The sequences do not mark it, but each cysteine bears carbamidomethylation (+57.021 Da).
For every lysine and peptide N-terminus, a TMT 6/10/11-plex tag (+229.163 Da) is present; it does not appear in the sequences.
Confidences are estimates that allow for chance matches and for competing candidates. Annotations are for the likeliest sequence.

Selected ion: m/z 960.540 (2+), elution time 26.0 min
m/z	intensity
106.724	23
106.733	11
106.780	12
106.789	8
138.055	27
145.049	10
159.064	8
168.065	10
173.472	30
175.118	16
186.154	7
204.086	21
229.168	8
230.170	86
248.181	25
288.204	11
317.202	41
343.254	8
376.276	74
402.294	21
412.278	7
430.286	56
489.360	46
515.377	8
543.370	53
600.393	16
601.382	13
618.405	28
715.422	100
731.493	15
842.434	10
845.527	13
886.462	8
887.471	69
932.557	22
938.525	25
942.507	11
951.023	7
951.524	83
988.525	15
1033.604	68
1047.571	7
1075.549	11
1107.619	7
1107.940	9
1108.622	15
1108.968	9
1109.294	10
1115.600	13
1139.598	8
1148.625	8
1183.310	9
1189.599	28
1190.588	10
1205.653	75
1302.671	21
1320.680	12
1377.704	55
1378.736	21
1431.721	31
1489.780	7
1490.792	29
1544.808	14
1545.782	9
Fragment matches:
m/z 230.170: whole tag
m/z 317.202: b1
m/z 376.276: y1
m/z 402.294: a2
m/z 412.278: b2-18
m/z 430.286: b2
m/z 489.360: y2
m/z 515.377: a3
m/z 543.370: b3
m/z 600.393: b4
m/z 601.382: y3-17
m/z 618.405: y3
m/z 715.422: b5
m/z 731.493: y4
m/z 845.527: y5
m/z 887.471: b7
m/z 932.557: y6
m/z 951.524: precursor-18^2
m/z 988.525: b8
m/z 1033.604: y7
m/z 1075.549: b9
m/z 1148.625: y8
m/z 1189.599: b10
m/z 1205.653: y9
m/z 1302.671: b11
m/z 1320.680: y10
m/z 1377.704: y11
m/z 1431.721: b12
m/z 1490.792: y12
m/z 1544.808: b13
Proposed peptide: SILGDGDTSNLEIK - 99%
Modified residues: only the fixed ones
Elemental formula: C77[13C]8H144N18[15N]2O29
Calculated monoisotopic mass: 1919.0617 Da
Explained intensity: 72%
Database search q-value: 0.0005
Stretches of unproven order: none

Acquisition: Species: Chlamydomonas reinhardtii. Cells grown in TAP or nitrogen-free TAP under continuous light at 25 °C; extracellular vesicles isolated from culture medium and proteins analysed by LC-MS/MS on an Orbitrap Fusion. Experimental condition: material: extracellular vesicles from culture medium. The proteins underwent trypsin digestion. Recorded with HCD fragmentation (instrument: Orbitrap Fusion).